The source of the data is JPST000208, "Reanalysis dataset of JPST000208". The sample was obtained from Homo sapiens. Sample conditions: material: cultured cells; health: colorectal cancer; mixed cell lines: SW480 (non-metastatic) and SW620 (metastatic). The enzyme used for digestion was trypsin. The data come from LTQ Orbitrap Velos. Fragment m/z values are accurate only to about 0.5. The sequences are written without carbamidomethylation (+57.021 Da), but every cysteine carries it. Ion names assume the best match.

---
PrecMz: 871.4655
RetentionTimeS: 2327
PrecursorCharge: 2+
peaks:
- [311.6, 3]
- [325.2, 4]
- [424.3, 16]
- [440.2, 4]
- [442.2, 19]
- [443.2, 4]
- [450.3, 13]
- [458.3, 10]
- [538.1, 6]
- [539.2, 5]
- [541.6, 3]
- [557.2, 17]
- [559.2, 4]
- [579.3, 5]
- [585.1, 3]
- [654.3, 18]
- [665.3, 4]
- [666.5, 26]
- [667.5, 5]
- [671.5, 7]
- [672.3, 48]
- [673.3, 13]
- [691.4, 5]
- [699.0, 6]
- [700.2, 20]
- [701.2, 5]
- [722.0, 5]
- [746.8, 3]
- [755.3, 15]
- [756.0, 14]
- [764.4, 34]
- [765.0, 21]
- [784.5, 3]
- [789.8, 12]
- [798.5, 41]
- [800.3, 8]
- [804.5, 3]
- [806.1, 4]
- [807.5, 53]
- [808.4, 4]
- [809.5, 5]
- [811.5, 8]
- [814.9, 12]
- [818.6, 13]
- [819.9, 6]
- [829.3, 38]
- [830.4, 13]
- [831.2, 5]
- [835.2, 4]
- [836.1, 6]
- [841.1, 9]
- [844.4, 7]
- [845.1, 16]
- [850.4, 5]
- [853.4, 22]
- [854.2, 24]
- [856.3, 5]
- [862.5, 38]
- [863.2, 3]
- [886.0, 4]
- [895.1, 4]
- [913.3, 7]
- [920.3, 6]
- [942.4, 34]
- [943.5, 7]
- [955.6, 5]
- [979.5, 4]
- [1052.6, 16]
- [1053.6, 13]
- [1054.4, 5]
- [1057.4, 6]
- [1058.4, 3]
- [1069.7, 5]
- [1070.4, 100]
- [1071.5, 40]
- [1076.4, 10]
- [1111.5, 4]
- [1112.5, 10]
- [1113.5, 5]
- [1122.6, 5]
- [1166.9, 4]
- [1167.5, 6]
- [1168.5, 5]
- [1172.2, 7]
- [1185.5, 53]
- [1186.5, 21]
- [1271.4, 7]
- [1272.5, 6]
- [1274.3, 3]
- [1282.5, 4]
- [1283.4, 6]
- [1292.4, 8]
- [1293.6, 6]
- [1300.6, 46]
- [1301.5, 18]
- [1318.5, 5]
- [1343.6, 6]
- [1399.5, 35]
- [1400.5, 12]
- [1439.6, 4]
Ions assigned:
| m/z | ion |
|---|---|
| 1070.4 | y(8) |
| 1185.5 | y(9) |
| 672.3 | b(6) |
| 1300.6 | y(10) |
| 798.5 | b(13) 2+ |
| 1071.5 | y(8) M+1 |
| 862.5 | prec-H2O 2+ |
| 829.3 | y(6) |
| 1399.5 | y(11) |
| 942.4 | y(7) |
| 764.4 | y(12) 2+ |
| 1186.5 | y(9) M+1 |
| 700.2 | y(11) 2+ |
| 442.2 | b(4) |
| 654.3 | b(6)-H2O |
| 1301.5 | y(10) M+1 |
| 557.2 | b(5) |
| 424.3 | b(4)-H2O |
| 755.3 | y(12)-H2O 2+ |
| 450.3 | y(3) |
| 830.4 | y(6) M+1 |
| 673.3 | b(6) M+1 |
| 814.9 | y(13) 2+ |
| 1400.5 | y(11) M+1 |
| 1076.4 | b(9) |
| 800.3 | b(7) |
| 943.5 | y(7) M+1 |
| 1167.5 | y(9)-H2O |
| 579.3 | y(4) |
| 1282.5 | y(10)-H2O |
| 1439.6 | b(12) |
| 443.2 | b(4) M+1 |
| 325.2 | b(3)-H2O |
Plausible peptides:
* LTKVDDQIYSEFRK (prob. 0.99)
Monoisotopic mass: 1740.9046 Da
Mass error: +6.8 ppm
Bond coverage: 13 of 13
From protein: Protein PBDC1 (PBDC1, Q9BVG4)
Protein positions: 64-77
Measured neutral mass: 1740.916 Da
Residues the ladder does not order: none